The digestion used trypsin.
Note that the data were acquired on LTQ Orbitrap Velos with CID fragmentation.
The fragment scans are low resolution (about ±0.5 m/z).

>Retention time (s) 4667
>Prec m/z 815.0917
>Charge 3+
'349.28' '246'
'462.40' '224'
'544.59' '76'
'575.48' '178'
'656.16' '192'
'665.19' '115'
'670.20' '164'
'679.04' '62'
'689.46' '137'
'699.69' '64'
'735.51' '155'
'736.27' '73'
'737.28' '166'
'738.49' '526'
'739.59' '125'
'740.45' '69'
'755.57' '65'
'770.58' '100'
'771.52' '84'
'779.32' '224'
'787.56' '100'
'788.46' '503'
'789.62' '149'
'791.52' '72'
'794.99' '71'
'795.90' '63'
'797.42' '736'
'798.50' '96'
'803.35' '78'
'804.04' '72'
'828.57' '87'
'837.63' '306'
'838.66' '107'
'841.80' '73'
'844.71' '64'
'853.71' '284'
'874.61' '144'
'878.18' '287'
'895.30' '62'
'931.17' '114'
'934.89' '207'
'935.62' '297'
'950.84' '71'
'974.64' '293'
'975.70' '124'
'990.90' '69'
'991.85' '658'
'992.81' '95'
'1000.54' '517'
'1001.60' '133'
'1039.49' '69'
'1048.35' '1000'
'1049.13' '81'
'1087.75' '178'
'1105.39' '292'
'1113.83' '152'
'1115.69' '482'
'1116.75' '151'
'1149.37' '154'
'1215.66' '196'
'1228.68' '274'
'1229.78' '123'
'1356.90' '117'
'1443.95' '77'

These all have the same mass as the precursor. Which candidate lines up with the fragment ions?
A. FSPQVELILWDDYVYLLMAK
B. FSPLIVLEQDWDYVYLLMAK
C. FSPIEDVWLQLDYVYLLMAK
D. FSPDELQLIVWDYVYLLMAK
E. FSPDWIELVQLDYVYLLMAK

C, sequence FSPIEDVWLQLDYVYLLMAK.

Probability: 99%
Fragment assignments: 349.28 is y3, 462.40 is y4, 575.48 is y5, 738.49 is y6, 837.63 is y7, 1115.69 is y9, 1228.68 is y10, 1356.90 is y11, 679.04 is y11 2+, 735.51 is y12 2+, 828.57 is y13 2+, 878.18 is y14 2+, 935.62 is y15 2+, 1105.39 is y18 2+, 689.46 is b6, 788.46 is b7, 974.64 is b8, 1087.75 is b9, 1215.66 is b10, 665.19 is b11 2+, 1443.95 is b12, 804.04 is b13 2+, 853.71 is b14 2+, 991.85 is b16 2+, 1048.35 is b17 2+, 1113.83 is b18 2+, 1149.37 is b19 2+, 656.16 is b11-H2O 2+, 794.99 is b13-H2O 2+, 844.71 is b14-H2O 2+, 739.59 is y6 M+1, 789.62 is b7 M+1, 838.66 is y7 M+1, 975.70 is b8 M+1, 1116.75 is y9 M+1, 1229.78 is y10 M+1